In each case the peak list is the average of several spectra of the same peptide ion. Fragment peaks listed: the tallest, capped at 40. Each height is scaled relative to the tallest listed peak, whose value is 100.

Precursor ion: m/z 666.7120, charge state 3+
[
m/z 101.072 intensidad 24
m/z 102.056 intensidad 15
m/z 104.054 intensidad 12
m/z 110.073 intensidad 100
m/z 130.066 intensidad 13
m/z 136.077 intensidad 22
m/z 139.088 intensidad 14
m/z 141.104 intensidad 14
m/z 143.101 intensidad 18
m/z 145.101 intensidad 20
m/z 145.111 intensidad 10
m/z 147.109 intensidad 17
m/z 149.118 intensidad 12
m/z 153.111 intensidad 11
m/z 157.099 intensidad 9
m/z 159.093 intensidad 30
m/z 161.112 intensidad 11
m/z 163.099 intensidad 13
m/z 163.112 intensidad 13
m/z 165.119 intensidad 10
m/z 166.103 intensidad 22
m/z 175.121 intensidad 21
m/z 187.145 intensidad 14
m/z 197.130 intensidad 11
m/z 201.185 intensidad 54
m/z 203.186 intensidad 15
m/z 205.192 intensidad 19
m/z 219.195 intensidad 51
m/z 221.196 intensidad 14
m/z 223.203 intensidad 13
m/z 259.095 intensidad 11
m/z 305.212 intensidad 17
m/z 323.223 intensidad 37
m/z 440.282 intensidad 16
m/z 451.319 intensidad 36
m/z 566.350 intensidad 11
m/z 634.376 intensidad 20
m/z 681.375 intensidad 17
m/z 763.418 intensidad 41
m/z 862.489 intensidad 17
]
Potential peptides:
#1 [+304.2054]-TLDEVQLTLDDK[+304.2054] - 0.99
Modified residues: an iTRAQ 8-plex tag on the N-terminus and an iTRAQ 8-plex tag on K12
Chemical formula: C73[13C]14H148N20[15N]2O30
Theoretical neutral mass: 1997.1142 Da
Backbone bonds with an ion: 6 of 11
Protein match: Alpha-2-macroglobulin (yfhM, P76578)
Protein's organism: Escherichia coli
Residues the ladder does not order: T1-D3, Q6-L9
Fragment ions:
101.072 imm Q
102.056 imm E
305.212 whole tag
451.319 y1
566.350 y2
634.376 b3
681.375 y3
763.418 b4
862.489 b5

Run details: Organism(s): Escherichia coli. Precursors were fragmented using HCD.